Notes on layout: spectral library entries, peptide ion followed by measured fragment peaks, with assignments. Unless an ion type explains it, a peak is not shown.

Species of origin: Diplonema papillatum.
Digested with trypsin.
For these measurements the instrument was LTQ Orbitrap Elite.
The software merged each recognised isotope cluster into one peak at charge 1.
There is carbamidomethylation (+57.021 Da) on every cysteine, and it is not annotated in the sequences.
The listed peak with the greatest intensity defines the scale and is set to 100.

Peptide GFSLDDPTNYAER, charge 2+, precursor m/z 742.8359
m/z 173.129 (12) internal SL-CO
m/z 177.103 (26) a2
m/z 201.125 (14) internal SL
m/z 205.099 (17) b2
m/z 274.121 (14) b3-H2O
m/z 292.131 (35) b3
m/z 316.154 (9) internal SLD
m/z 375.200 (8) y3
m/z 387.206 (12) b4-H2O
m/z 425.709 (9) y7 2+
m/z 431.178 (8) internal SLDD
m/z 520.245 (7) b5
m/z 538.264 (6) y4
m/z 635.269 (10) b6
m/z 640.797 (13) y11 2+
m/z 733.832 (10) precursor-H2O 2+
m/z 753.357 (9) y6
m/z 850.411 (91) y7
m/z 965.440 (48) y8
m/z 1080.465 (100) y9
m/z 1193.553 (18) y10
m/z 1280.581 (25) y11
Certainty: 0.99

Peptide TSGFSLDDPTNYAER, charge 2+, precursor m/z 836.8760
m/z 175.121 (9) y1
m/z 189.089 (12) b2
m/z 228.099 (13) b3-H2O
m/z 246.110 (20) b3
m/z 292.133 (10) internal SGF
m/z 365.184 (29) a4
m/z 375.202 (11) y3
m/z 393.180 (18) b4
m/z 462.206 (10) b5-H2O
m/z 480.217 (9) b5
m/z 538.271 (9) y4
m/z 565.309 (7) a6
m/z 575.293 (9) b6-H2O
m/z 593.303 (9) b6
m/z 652.318 (7) y5
m/z 708.330 (11) b7
m/z 714.342 (10) y12 2+
m/z 733.845 (8) y13-H2O 2+
m/z 742.841 (15) y13 2+
m/z 753.375 (6) y6
m/z 786.373 (7) y14 2+
m/z 823.352 (12) b8
m/z 850.413 (100) y7
m/z 965.441 (58) y8
m/z 1080.466 (92) y9
m/z 1081.486 (9) y9 13C
m/z 1193.550 (46) y10
m/z 1280.584 (88) y11
m/z 1427.690 (10) y12
m/z 1484.694 (16) y13
Certainty: 0.99

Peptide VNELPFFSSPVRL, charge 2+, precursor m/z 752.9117
m/z 197.094 (1) b2-NH3
m/z 214.120 (10) b2
m/z 244.093 (2) internal NE
m/z 326.136 (2) b3-NH3
m/z 343.163 (37) b3
m/z 357.179 (3) internal NEL
m/z 428.251 (3) a4
m/z 439.224 (3) b4-NH3
m/z 456.247 (9) b4
m/z 484.327 (2) y4
m/z 571.359 (2) y5
m/z 581.837 (3) y10 2+
m/z 658.394 (6) y6
m/z 805.464 (4) y7
m/z 952.536 (3) y8
m/z 1049.584 (100) y9
m/z 1162.669 (6) y10
m/z 1291.717 (6) y11
Certainty: 0.99